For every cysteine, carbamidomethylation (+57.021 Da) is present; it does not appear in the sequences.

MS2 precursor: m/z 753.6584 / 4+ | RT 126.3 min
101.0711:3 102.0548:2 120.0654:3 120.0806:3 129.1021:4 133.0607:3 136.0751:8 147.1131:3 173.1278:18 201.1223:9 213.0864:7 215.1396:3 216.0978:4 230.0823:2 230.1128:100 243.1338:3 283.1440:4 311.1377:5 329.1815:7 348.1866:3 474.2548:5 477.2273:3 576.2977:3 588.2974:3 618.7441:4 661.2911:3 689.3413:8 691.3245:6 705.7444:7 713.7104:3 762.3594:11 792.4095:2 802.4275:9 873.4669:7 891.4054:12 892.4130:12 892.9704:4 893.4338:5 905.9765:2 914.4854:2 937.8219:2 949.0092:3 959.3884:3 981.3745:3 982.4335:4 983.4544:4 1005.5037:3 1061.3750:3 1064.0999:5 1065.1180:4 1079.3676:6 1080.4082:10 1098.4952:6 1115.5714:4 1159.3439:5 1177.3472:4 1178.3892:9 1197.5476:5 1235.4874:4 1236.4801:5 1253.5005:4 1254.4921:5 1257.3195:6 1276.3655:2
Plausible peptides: {"SIANEVKPNFNKAEQLINQALTNPETK": "90%"}
Calculated monoisotopic mass: 3010.5724 Da
Mass error: +10.7 ppm
Explained intensity: 21%
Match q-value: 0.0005
Identified fragments:
y1	147.11
y4	474.25
y5	588.30
y6	689.34
y7	802.43
y8	873.47
y10	1115.57
y25^3	937.82
b2	201.12
b17^2	949.01
b19^3	713.71
y1-H2O	129.10
a2	173.13
imm(Q)	101.07
imm(E)	102.05
imm(F)	120.08
Probably mixed in: YDTMHGQFDGTIEADVENSK, charge 3, m/z 752.99; its peaks: y3 348.19, y4 477.23, y5 576.30, y6 691.32, y7 762.36, y8 891.41

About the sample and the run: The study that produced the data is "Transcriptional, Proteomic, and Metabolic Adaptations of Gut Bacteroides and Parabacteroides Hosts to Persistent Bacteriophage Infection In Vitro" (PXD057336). Protein cleavage by trypsin. The instrument in this experiment was Orbitrap Exploris 480; ions were fragmented by HCD.